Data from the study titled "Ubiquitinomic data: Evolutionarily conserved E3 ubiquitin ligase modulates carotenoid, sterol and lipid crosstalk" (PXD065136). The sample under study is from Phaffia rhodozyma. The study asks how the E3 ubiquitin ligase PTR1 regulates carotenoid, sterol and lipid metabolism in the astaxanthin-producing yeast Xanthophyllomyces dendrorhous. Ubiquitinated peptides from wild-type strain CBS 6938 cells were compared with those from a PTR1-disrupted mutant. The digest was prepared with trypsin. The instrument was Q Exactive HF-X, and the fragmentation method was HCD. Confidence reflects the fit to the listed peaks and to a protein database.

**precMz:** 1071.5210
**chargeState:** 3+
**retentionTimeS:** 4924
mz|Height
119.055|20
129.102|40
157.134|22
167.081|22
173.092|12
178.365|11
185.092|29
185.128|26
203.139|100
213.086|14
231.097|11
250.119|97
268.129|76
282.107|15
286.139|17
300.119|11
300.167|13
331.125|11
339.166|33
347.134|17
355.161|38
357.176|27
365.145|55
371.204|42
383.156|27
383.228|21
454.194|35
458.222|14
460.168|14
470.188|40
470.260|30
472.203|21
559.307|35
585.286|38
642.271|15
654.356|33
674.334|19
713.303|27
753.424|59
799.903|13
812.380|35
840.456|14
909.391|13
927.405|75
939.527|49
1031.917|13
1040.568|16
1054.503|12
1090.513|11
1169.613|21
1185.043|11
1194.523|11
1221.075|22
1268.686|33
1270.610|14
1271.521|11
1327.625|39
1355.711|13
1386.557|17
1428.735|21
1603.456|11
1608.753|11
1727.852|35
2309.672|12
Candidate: GK(gg)APSVVSVTEVSNEEPEQDTAAVDPSTALA
Confidence: 99%
Alternatives: none found
Chemical formula: C134H218N36O55; Theoretical neutral mass: 3211.5368 Da; Bond coverage: 15 of 30; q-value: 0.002; Species: Phaffia rhodozyma; Peptide ends: one end was not made by the enzyme; Residues whose order the peaks leave open: G1-K2, P4-V6, N14-E15, P17-V24, P26-A29, L30-A31
Fragment matches: 203.139 = y2 +LA, 559.307 = y6, 674.334 = y7 +D, 300.167 = b2 +GK(gg), 371.204 = b3 +A, 654.356 = b6 +PSV, 753.424 = b7 +V, 840.456 = b8 +S, 939.527 = b9 +V, 1040.568 = b10 +T, 1169.613 = b11 +E, 1268.686 = b12 +V, 1355.711 = b13 +S, 799.903 = b15++ +NE, 1727.852 = b16 +E, 1327.625 = b25++, 185.128 = y2-H2O, 282.107 = internal-DPS-H2O, 286.139 = internal-AVD, 300.119 = internal-DPS, 331.125 = internal-SNE, 355.161 = internal-PEQ, 357.176 = internal-AAVD, 383.228 = internal-PSVV, 460.168 = internal-SNEE, 470.188 = internal-NEEP, 470.260 = internal-PSVVS, 642.271 = internal-PEQDTA